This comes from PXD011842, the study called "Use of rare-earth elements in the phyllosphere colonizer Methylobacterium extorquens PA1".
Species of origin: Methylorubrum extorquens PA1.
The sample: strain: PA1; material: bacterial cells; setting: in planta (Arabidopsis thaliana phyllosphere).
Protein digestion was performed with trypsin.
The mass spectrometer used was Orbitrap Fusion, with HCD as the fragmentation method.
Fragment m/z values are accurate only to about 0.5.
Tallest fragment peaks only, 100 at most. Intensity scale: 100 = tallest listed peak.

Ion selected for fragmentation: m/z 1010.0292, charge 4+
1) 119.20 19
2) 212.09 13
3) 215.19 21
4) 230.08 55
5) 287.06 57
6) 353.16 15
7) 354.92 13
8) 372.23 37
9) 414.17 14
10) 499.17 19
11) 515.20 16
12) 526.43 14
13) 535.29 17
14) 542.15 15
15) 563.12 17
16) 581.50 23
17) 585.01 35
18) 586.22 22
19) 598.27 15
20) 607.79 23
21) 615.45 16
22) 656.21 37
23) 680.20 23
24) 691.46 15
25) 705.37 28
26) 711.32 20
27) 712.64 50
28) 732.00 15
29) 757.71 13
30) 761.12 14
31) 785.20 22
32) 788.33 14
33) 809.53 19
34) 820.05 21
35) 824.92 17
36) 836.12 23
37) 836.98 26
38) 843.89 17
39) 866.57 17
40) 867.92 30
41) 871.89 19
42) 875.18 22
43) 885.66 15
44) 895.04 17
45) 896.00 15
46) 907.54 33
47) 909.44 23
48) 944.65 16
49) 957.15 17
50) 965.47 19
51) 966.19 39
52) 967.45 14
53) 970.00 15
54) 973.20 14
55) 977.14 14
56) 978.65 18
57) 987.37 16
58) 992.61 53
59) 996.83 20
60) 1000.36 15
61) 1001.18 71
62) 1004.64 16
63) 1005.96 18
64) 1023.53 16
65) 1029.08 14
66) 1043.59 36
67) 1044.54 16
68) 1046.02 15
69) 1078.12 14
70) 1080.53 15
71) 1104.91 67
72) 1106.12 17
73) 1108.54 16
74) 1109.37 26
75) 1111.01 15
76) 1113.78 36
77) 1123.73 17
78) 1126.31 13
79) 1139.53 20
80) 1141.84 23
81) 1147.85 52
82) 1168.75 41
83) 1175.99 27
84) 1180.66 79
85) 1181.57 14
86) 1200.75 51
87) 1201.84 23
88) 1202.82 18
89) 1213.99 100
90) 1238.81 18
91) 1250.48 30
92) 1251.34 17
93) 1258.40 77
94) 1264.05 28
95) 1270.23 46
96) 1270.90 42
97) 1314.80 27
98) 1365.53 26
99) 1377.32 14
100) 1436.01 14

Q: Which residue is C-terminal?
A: The residue is lysine (K).

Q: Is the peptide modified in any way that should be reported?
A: Nope.

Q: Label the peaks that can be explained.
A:
212.09  b2-H2O
230.08  b2
287.06  b3
499.17  b5
542.15  y5
585.01  y12^2
598.27  b6
705.37  b13^2
885.66  y9
965.47  b9-H2O or y19^2
1000.36  y10
1043.59  y21^2
1104.91  y33^3
1108.54  y22^2
1111.01  b22^2
1168.75  y12
1180.66  y35^3
1200.75  y25^2
1258.40  y26^2
1270.23  y38^3
1314.80  y27^2

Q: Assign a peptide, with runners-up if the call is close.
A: TQGLVVQTREPVTLDGGAEGVLFTGELTPADGQGTPAARK (firm, 99%)

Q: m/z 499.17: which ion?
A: m/z 499.17, ion b5, the first 5 residues (TQGLV), charge 1+.